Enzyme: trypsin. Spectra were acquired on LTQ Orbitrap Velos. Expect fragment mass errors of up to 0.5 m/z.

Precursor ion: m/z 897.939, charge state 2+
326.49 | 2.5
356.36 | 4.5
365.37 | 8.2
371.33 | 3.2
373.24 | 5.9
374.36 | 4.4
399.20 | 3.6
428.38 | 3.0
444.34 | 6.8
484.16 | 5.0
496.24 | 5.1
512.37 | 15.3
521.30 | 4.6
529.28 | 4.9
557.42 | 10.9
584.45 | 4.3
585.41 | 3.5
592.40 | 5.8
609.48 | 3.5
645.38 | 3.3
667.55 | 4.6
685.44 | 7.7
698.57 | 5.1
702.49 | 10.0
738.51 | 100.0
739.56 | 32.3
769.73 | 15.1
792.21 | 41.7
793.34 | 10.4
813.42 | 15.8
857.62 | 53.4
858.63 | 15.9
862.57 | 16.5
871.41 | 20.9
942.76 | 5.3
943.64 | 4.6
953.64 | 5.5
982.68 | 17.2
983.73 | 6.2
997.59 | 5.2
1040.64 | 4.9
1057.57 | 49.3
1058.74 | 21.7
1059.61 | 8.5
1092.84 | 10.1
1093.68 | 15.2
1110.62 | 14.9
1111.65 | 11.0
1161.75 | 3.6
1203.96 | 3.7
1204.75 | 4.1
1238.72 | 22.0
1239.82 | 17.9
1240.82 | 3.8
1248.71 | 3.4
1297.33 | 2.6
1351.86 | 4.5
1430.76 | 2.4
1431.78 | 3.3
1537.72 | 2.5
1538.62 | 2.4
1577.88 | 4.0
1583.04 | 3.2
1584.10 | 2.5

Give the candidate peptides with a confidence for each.
WADAIKQEDPEFFAK
Estimated probability: 99%
Alternatives: n/a

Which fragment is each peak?
  365.37 y3
  373.24 b3
  444.34 b4
  512.37 y4
  557.42 b5
  685.44 b6
  738.51 y6
  739.56 y6 isotope
  769.73 y13++
  813.42 b7
  982.68 y8
  983.73 y8 isotope
  1040.64 b9-NH3
  1057.57 b9
  1058.74 b9 isotope
  1093.68 y9-NH3
  1110.62 y9
  1111.65 y9 isotope
  1238.72 y10
  1239.82 y10 isotope
  1351.86 y11
  1430.76 b12
  1537.72 y13
  1538.62 y13 isotope
  1577.88 b13

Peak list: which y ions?
y3, y4, y6, y8, y9, y10, y11 and y13.

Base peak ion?
The peak at m/z 738.51 belongs to y6, i.e. the last 6 residues (PEFFAK), charge 1+.

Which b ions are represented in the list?
b3, b4, b5, b6, b7, b9, b12 and b13.

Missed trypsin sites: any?
No cut occurred after K6, so the count is 1.